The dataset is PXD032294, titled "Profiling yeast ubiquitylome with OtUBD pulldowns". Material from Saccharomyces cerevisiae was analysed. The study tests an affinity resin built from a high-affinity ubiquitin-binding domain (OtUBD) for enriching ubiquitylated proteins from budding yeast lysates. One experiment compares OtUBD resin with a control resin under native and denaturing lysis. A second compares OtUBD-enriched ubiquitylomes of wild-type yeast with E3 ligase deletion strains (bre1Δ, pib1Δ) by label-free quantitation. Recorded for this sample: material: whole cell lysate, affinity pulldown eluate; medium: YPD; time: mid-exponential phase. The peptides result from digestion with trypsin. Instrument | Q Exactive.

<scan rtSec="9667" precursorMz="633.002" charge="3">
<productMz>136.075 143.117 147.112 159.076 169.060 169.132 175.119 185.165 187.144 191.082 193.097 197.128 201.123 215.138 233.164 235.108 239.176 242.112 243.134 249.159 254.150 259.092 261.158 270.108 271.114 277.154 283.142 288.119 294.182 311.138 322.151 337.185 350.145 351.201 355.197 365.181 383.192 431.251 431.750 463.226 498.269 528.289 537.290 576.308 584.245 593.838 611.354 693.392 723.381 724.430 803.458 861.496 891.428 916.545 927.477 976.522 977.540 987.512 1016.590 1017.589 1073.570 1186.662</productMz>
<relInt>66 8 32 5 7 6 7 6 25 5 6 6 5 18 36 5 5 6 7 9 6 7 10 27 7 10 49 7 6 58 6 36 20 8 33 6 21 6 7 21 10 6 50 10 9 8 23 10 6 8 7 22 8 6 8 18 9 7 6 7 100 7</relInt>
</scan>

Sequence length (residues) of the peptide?
Residue count: 16.

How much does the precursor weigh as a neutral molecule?
It comes to 1895.984 Da, via (m/z − 1.00728) × 3.

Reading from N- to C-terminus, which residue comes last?
Lysine, K.

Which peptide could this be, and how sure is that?
  EGTLYFLPDHIIFGFK - 99%

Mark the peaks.
immonium Y (136.075), y1 (147.112), a2 (159.076), b2-18 (169.060), int. TL-28 (187.144), int. TL-18 (197.128), int. TL (215.138), int. FL-28 (233.164), int. FL (261.158), b3-18 (270.108), y2-17 (277.154), int. YF-28 (283.142), b3 (288.119), y2 (294.182), int. YF (311.138), int. PDH (350.145), y3 (351.201), b4-18 (383.192), y7^2+ (431.251), int. LPDH (463.226), y4 (498.269), y9-18^2+ (528.289), y9^2+ (537.290), y10^2+ (593.838), y5 (611.354), int. PDHIIF (723.381), y6 (724.430), y7 (861.496), y8 (976.522), y9 (1073.570), y10 (1186.662)

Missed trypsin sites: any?
There are none.

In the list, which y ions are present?
y1, y2, y3, y4, y5, y6, y7, y8, y9 and y10.

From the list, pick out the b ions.
b3.

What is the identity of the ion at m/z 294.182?
The peak at m/z 294.182 is the ion y2, which here means the last 2 residues (FK), charge 1+.